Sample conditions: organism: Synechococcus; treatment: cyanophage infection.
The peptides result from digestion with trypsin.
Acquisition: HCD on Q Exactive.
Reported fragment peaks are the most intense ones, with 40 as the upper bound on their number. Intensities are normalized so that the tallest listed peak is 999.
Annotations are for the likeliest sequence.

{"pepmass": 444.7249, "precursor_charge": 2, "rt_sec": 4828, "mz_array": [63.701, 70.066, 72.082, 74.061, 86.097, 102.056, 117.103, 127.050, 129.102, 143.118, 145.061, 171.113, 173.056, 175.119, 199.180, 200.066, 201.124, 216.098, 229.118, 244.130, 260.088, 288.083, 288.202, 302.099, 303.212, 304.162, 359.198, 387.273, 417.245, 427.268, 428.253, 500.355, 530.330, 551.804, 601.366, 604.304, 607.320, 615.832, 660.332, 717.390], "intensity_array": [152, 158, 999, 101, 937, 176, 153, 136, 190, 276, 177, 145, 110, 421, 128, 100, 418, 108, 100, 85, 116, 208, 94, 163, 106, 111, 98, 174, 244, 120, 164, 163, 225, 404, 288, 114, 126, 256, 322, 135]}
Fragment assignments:
86.097 → immonium L/I
102.056 → immonium E
145.061 → a1
173.056 → b1
175.119 → y1
260.088 → a2
288.083 → b2
304.162 → y2
417.245 → y3
530.330 → y4
601.366 → y5
Top candidate: (cam)-DDALIER
Posterior probability: 0.75
Competing matches: D(cam)DALIER 0.10; DD(cam)ALIER 0.05